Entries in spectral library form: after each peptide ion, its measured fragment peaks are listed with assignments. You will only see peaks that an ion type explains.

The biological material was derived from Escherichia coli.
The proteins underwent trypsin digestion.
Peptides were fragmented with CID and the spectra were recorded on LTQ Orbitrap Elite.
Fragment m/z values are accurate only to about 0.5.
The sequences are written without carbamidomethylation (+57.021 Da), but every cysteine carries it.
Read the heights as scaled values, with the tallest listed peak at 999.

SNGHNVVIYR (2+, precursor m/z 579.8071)
174.9 328 y1
185.1 257 b2-NH3
320.1 132 y2-H2O
338.0 255 y2
368.2 254 a4
396.1 271 b4
433.1 325 y3-H2O
451.0 999 y3
452.0 173 y3 iso1
479.1 254 y8++
510.2 226 b5
533.1 243 y4-NH3
550.1 609 y4
571.0 406 p-H2O++
649.4 254 y5
708.4 157 b7
763.3 507 y6
764.4 286 y6 iso1
821.3 131 b8
Est. probability: 0.99

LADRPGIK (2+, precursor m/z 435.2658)
146.9 999 y1
157.0 775 a2
185.1 601 b2
272.2 634 a3
300.1 384 b3
414.2 528 y4
426.3 601 p-H2O++
456.2 486 b4
570.3 570 y5
685.3 760 y6
723.3 992 b7
756.3 354 y7
Est. probability: 0.99